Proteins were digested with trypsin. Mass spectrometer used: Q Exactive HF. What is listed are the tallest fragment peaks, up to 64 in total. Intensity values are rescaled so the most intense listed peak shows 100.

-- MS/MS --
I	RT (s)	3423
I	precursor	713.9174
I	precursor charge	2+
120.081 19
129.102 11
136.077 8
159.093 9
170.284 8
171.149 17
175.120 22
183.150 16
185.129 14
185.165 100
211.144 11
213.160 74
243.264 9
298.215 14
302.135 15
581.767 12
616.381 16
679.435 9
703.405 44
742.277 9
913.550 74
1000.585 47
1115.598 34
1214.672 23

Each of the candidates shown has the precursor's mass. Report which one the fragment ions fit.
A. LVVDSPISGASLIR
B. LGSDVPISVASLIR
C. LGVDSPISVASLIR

Select A (LVVDSPISGASLIR). The number of matched b and y ions is 8 for A, 1 for B and 1 for C.

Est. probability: 0.99
Labelled peaks: {"185.165": "a2", "913.550": "y9", "213.160": "b2", "1000.585": "y10", "703.405": "y7", "1115.598": "y11", "1214.672": "y12", "175.120": "y1", "616.381": "y6", "183.150": "int(PI-CO)", "302.135": "int(VDS)", "211.144": "int(PI)"}